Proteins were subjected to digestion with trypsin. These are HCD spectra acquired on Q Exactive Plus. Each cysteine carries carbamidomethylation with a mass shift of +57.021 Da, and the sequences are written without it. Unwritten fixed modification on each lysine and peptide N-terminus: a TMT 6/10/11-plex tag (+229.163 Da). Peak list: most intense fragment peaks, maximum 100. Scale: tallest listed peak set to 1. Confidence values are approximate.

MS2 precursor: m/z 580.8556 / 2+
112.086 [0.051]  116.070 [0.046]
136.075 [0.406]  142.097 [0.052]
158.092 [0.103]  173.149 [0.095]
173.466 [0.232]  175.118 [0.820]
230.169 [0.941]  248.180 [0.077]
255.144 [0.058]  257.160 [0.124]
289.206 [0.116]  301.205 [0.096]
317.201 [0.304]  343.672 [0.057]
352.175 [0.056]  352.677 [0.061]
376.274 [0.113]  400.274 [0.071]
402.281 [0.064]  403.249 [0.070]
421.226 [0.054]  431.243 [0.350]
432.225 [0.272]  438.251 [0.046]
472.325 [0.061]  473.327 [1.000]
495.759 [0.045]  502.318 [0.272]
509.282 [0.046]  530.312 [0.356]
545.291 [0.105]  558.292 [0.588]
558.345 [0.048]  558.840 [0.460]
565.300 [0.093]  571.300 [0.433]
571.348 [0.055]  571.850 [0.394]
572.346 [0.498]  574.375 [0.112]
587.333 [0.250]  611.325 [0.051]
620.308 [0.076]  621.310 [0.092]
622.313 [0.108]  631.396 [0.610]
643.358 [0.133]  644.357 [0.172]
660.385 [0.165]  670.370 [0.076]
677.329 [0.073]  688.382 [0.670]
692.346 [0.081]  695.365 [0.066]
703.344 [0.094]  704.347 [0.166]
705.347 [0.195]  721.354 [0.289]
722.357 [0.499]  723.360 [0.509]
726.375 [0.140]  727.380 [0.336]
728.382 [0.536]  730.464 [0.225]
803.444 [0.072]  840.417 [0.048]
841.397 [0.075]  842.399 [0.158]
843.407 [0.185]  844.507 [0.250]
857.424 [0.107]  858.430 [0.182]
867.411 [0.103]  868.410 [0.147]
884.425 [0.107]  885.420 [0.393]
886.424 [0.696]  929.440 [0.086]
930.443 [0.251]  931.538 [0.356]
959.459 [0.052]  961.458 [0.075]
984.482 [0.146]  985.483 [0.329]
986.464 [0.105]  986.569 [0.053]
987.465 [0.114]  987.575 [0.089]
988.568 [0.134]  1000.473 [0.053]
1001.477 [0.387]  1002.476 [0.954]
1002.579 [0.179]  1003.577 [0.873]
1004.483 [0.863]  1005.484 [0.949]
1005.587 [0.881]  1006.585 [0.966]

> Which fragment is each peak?
m/z 230.17: cleaved tag
m/z 289.21: a1+
m/z 317.20: b1+
m/z 376.27: y1+
m/z 403.25: a2+
m/z 431.24: b2+
m/z 473.33: y2+
m/z 502.32: a3+
m/z 530.31: b3+
m/z 571.85: p-H2O++
m/z 572.35: p-NH3++
m/z 574.38: y3+
m/z 587.33: b4+
m/z 631.40: y4+
m/z 660.39: a5+
m/z 670.37: b5-H2O+
m/z 688.38: b5+
m/z 730.46: y5+
m/z 844.51: y6+

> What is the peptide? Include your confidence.
SNVGTPK, probability 99%

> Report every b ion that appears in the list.
b1, b2, b3, b4 and b5.